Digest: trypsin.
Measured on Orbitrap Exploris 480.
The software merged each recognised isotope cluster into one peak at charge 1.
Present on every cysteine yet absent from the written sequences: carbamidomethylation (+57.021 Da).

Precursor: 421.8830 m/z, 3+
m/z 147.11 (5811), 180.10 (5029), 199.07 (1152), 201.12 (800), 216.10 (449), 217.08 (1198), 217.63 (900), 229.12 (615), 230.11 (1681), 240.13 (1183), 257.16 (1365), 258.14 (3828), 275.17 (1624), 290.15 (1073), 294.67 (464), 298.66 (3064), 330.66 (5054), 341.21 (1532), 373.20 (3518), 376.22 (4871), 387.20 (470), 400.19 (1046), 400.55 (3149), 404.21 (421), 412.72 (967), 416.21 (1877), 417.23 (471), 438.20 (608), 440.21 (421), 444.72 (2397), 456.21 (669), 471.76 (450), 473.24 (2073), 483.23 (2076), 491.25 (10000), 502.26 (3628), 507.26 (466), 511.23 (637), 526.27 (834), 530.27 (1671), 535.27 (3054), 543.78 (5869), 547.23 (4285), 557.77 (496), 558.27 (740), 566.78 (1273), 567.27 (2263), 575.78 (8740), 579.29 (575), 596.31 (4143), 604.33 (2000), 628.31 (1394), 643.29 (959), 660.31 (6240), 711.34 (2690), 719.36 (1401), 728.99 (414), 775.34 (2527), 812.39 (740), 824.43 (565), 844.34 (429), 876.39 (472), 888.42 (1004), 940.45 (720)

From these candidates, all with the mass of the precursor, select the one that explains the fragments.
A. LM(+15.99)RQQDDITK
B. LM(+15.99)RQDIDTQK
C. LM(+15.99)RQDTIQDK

Candidate B. Ion types: b and y; matched: 5 for A, 14 for B and 8 for C.

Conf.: 0.99
Peak assignments:
y1	147.11
y3-17^2+	180.10
internal DT-18	199.07
internal DI-28	201.12
internal DT	217.08
internal DI	229.12
internal TQ	230.11
y2-18	257.16
y2-17	258.14
y2	275.17
b5^2+	330.66
y3	376.22
b6^2+	387.20
internal RQD	400.19
prec-64^3+	400.55
prec-17^3+	416.21
b3	417.23
b7^2+	444.72
y4-18	473.24
y4	491.25
y8^2+	502.26
y9-64^2+	543.78
internal M(+15.99)RQD	547.23
y9-18^2+	566.78
y9-17^2+	567.27
y9^2+	575.78
b5-64	596.31
y5	604.33
b5-17	643.29
b5	660.31
y6	719.36
b7-64	824.43
b7	888.42